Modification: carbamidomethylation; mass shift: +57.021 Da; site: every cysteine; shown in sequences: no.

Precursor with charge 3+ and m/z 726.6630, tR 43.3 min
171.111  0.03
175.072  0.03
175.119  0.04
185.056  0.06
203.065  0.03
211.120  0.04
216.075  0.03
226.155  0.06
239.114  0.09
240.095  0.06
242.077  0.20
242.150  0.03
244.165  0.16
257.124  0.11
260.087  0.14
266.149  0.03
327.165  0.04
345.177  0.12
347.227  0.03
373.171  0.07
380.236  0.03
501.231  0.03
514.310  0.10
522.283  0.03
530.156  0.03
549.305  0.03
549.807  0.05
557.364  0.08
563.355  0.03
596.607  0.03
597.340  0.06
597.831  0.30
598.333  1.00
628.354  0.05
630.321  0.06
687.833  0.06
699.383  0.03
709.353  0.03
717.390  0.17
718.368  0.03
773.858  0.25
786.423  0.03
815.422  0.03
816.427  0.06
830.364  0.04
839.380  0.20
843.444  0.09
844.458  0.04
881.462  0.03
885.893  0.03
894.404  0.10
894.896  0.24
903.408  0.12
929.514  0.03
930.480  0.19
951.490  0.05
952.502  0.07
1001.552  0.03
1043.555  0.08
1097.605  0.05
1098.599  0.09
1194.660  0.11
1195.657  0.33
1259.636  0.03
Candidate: DSGIQMGDDSELSGSANPNRK
ID confidence: 99%
Modified residues: none; Formula: C85H140N28O37S; Protein: Uncharacterized protein (Esi_0071_0111, D7G657); Order taken from the database: D1-S2, G7-D8, S10-E11, P18-K21
Matched peaks: a2 = 175.072, b2-18 = 185.056, b2 = 203.065, b3-18 = 242.077, b3 = 260.087, a4 = 345.177, b4 = 373.171, b5 = 501.231, y4 = 514.310, y10(2+) = 522.283, y5 = 628.354, y12(2+) = 630.321, y13(2+) = 687.833, y6 = 699.383, y15(2+) = 773.858, y7 = 786.423, y16-18(2+) = 830.364, y16(2+) = 839.380, y8 = 843.444, y17-18(2+) = 894.404, y17-17(2+) = 894.896, y17(2+) = 903.408, y9 = 930.480, y10 = 1043.555, y12 = 1259.636

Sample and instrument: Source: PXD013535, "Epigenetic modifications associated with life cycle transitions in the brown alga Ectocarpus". Material from Ectocarpus siliculosus was analysed. The sample: strain: Ec32; material: histones from isolated nuclei; extract: acid-extracted histones, SDS-PAGE gel band, protease digest. Proteolysis: trypsin. Run on Q Exactive HF-X, fragmented with HCD.